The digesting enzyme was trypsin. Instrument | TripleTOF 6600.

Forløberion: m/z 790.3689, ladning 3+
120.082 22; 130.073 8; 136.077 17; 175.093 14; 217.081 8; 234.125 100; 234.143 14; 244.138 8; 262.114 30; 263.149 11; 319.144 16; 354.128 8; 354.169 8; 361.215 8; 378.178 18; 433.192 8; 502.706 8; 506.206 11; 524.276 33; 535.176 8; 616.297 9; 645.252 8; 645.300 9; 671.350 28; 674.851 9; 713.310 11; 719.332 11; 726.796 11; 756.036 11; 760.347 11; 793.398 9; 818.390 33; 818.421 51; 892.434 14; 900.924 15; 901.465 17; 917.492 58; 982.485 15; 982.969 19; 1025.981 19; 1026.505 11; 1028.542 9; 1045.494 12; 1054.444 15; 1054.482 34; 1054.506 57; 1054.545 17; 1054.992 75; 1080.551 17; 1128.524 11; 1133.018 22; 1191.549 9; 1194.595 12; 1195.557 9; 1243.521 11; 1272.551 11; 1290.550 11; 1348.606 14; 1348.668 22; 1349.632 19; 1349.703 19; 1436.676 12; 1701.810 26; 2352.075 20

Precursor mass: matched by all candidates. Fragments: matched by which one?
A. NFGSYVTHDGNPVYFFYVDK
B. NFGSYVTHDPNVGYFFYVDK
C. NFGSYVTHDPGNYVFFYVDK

NFGSYVTHDPGNYVFFYVDK (C). Series b and y, matched ions: 12 for A, 11 for B and 14 for C.

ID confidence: 99%
Fragment ions:
a2: 234.125
b18²⁺ 13C: 1054.992
y7: 917.492
y18²⁺: 1054.506
y6: 818.421
b18²⁺: 1054.482
y4: 524.276
b2: 262.114
y5: 671.350
y14: 1701.810
imm(F): 120.082
y11: 1348.668
y17²⁺: 1025.981
y8: 1080.551
imm(Y): 136.077
b3: 319.144
y15²⁺: 900.924
y16²⁺: 982.485
y15-NH3²⁺: 892.434
b18-H2O²⁺: 1045.494
y9: 1194.595
b12-NH3: 1272.551
b12²⁺: 645.300
y11²⁺: 674.851
y3: 361.215
b9-NH3²⁺: 502.706